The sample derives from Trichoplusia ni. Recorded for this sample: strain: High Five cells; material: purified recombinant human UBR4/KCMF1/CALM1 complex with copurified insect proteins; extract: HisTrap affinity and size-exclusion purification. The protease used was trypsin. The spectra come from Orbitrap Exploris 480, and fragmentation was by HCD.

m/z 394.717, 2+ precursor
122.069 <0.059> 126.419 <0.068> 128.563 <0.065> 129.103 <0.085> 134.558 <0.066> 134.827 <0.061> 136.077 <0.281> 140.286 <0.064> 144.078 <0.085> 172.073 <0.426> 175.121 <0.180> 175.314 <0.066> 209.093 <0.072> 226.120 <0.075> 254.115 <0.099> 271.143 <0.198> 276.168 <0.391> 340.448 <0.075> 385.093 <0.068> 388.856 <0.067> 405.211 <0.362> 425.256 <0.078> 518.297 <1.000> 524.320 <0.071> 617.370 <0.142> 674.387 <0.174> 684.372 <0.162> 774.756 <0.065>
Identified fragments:
- 144.078: a2
- 172.073: b2
- 175.121: y1
- 254.115: b3-NH3
- 271.143: b3
- 276.168: y2
- 405.211: y3
- 518.297: y4
- 617.370: y5
- 674.387: y6
Putative IDs:
#1 NGVIETR (prob. 99%)
Molecular formula: C32H57N11O12 | Matched intensity: 66% | Cleavages seen: 6 of 6 | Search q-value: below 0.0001 | Species: Trichoplusia ni